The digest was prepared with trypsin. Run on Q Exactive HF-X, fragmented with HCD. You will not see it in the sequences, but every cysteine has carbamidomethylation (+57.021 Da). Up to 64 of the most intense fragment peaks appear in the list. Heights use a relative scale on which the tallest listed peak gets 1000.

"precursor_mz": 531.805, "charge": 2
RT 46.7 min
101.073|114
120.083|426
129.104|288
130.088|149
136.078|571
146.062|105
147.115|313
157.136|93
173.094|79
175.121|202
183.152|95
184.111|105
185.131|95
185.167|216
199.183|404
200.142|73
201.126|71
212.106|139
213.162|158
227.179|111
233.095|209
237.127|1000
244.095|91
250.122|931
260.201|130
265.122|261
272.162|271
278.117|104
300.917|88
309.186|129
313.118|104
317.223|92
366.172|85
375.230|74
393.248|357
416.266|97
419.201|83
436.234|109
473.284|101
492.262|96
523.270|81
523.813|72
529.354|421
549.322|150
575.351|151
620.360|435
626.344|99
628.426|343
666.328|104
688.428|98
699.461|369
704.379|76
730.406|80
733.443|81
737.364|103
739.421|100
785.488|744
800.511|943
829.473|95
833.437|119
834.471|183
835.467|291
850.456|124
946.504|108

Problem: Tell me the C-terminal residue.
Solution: K, lysine.

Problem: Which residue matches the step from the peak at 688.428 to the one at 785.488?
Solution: Subtraction gives 97.060, which matches the residue mass of proline (P) (97.053).

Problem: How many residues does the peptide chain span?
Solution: Number of residues: 9.

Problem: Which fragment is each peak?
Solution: [(250.122, "a2"), (785.488, "y7"), (136.078, "Y immonium"), (393.248, "y7++"), (147.115, "y1"), (129.104, "y1-H2O"), (575.351, "y5"), (130.088, "y1-NH3"), (278.117, "b2"), (688.428, "y6"), (375.230, "y3")]

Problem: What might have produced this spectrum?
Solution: NYPLSLVEK, confident, 99%

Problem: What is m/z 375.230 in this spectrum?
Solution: For m/z 375.230, the assignment is y3: the last 3 residues (VEK), charge 1+.

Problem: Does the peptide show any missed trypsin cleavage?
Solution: Zero.

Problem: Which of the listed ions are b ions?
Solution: b2.